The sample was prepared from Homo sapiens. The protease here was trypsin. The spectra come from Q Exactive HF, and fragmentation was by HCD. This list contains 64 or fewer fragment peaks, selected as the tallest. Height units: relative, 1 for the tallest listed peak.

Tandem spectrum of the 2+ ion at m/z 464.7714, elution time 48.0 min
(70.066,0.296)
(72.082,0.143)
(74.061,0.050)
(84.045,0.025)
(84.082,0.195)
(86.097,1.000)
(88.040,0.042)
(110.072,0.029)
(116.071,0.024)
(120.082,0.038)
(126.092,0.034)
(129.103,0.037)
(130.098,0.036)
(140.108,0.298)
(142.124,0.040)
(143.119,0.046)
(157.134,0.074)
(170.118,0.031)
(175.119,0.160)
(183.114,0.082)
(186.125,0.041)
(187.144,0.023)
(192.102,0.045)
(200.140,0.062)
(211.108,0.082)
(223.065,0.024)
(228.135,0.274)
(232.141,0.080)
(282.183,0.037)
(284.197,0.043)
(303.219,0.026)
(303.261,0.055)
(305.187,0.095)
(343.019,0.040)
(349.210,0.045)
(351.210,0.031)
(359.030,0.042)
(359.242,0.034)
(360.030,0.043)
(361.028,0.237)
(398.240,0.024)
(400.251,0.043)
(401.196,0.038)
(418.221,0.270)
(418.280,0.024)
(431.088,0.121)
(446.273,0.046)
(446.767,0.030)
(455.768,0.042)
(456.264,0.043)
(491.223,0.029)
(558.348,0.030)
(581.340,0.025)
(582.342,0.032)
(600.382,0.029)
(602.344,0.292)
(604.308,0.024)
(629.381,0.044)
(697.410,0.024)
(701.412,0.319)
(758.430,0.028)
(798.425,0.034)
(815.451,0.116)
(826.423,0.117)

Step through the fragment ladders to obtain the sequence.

For precursor m/z 464.7714 and charge 2+: neutral mass 927.528 Da.

Starting from water plus a proton (19.018), the y series reads from the C-terminus:
y1 175.119: +156.101 = R
y2 232.141: +57.022 = G
y3 418.221: +186.080 = W
y? 602.344: +184.123 = a gap consistent with A + L/I
y? 701.412: +99.068 = V
y? 815.451: +114.039 = N
What is left from the last y ion to MH+: 113.08 = L/I

The b series goes from the N-terminus, and its starting value is a proton (1.007):
b2 228.135: +227.128 = a gap consistent with A + R, or L/I + N, or Q + V
b? 697.410: +469.275 = a gap (residues unknown)
End of the b ladder to MH+ - H2O: 213.11 = a gap consistent with G + R, or N + V

From these steps alone: LNV{184.123}WGR. Each L may be isoleucine.

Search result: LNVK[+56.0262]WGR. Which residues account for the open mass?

184.123 = K[+56.0262] (calculated 184.121)
The whole peptide comes to 927.529 Da, against 927.528 measured.

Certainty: probable
Peak labels: 72.082 -> imm(V), 86.097 -> imm(L/I), 175.119 -> y1, 200.140 -> a2, 211.108 -> b2-NH3, 228.135 -> b2, 232.141 -> y2, 284.197 -> int VK[+56.0262], 349.210 -> b5 2+, 351.210 -> y5 2+, 398.240 -> int NVK[+56.0262], 401.196 -> y3-NH3, 418.221 -> y3, 455.768 -> p-H2O 2+, 456.264 -> p-NH3 2+, 602.344 -> y4, 697.410 -> b5, 701.412 -> y5, 798.425 -> y6-NH3, 815.451 -> y6